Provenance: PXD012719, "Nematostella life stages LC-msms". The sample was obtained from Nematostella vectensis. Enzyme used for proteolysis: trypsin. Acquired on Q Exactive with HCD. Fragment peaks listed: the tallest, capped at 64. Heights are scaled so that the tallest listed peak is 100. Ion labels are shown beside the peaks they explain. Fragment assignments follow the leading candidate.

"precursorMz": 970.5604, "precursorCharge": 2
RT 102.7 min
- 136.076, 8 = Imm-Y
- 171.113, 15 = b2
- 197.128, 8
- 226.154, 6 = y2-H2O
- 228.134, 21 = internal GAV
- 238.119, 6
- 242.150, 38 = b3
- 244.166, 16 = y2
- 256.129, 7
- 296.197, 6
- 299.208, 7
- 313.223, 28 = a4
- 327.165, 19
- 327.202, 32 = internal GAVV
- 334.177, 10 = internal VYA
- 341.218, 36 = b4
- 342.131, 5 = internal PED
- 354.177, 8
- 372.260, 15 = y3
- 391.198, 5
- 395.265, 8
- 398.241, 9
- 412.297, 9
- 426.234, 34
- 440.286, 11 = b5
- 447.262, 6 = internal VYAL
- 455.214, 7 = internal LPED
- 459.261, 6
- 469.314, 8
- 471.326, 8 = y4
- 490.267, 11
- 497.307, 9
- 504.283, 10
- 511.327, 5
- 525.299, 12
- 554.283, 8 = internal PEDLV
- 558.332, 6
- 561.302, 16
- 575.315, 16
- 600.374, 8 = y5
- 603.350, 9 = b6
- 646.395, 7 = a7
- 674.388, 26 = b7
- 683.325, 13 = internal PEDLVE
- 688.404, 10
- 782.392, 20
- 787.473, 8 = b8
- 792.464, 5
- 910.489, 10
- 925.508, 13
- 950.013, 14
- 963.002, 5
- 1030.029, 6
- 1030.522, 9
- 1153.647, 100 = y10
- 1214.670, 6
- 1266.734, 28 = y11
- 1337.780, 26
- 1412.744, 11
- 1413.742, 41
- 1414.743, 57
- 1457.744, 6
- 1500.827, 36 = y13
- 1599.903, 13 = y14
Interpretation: IGAVVYALPEDLVEVKPK
Assignment confidence: confident
Molecular formula: C91H150N20O26
Precursor mass error: +1.7 ppm
Share of listed intensity explained: 53%
Backbone bonds with an ion: 11 of 17
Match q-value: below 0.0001
Measured neutral mass: 1939.106 Da